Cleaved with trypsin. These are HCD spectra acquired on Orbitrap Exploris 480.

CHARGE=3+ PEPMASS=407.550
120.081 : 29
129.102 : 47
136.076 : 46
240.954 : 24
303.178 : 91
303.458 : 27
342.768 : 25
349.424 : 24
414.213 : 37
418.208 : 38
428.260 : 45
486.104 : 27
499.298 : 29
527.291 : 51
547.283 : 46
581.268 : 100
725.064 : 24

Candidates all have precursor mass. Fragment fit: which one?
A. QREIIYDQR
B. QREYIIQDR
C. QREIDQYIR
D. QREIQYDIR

Which one? A, QREIIYDQR.

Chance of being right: 0.99
Marked peaks:
mz,ion
581.268,y4
303.178,y2
527.291,b4
136.076,imm Y
418.208,y3
414.213,b3
499.298,a4